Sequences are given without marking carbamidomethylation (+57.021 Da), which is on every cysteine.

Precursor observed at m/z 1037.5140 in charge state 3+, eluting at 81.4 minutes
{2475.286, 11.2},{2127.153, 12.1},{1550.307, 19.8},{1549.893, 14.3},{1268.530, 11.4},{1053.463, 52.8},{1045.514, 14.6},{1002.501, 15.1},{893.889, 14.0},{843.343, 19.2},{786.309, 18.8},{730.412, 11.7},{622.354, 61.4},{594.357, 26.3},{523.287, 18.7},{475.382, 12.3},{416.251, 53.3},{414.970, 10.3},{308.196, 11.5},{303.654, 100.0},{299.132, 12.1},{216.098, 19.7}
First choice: DSAHLM(ox)N(deam)GPISQTTSQTSSIPPLSQVPATK 0.55; else another sequence or form 0.45
Neutral mass: 3109.520 Da
Peak annotations: 308.20 (IPP internal) | 416.25 (y4) | 523.29 (PPLSQ internal) | 622.35 (PPLSQV internal) | 730.41 (y7) | 786.31 (b7) | 843.34 (b8) | 893.89 (b17++) | 1053.46 (b10)

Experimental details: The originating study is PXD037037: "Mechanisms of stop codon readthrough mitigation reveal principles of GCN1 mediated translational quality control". Organisms in this study: Caenorhabditis elegans and Homo sapiens. Digestion protease: trypsin. Data were collected with HCD fragmentation on Q Exactive HF.